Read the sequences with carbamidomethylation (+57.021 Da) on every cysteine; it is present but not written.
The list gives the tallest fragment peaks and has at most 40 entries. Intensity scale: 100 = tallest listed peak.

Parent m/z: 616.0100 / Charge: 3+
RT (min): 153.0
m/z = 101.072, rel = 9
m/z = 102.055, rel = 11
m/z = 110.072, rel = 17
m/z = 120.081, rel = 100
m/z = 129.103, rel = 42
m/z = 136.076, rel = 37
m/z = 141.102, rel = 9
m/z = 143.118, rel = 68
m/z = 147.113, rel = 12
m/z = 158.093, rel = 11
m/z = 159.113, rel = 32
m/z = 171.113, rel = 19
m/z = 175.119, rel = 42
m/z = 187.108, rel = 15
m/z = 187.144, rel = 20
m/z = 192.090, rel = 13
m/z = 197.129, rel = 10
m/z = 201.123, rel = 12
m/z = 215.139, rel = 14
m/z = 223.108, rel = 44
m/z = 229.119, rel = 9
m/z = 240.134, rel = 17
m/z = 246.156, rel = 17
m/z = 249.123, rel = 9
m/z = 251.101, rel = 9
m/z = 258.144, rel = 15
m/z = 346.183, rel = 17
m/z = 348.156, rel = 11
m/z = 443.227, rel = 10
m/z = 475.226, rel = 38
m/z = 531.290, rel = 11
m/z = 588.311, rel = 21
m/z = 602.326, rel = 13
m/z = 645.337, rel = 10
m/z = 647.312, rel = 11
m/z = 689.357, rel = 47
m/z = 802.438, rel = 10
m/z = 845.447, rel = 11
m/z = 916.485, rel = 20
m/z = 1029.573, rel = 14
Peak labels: 120.081 = F immonium | 143.118 = a2 | 129.103 = y1-H2O | 916.485 = y9 | 171.113 = b2 | 240.134 = b3-H2O | 258.144 = b3 | 187.108 = y2-NH3 | 1029.573 = y10 | 602.326 = y6 | 147.113 = y1 | 845.447 = y8 | 531.290 = y5 | 102.055 = E immonium | 348.156 = internal EFA | 443.227 = y4-NH3 | 101.072 = Q immonium
Leading candidate: GLSVEFALLADKAAQQGK (confidence 90%)
Monoisotopic mass: 1844.9996 Da | Matched intensity: 46% | Protein: Sorting nexin-8 (SNX8, Q9Y5X2) | Organism: Homo sapiens | Stretches of unproven order: G1-L2, V4-L8, D11-K12, A14-G17

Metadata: The sample under study is from Homo sapiens. Recorded for this sample: material: fibroblast cells; treatment: interleukin 1-beta; extract: nuclear protein fraction; method: data-dependent LC-MS/MS, Q Exactive, label-free. Digestion of the proteins employed trypsin. Ion dissociation was performed by HCD.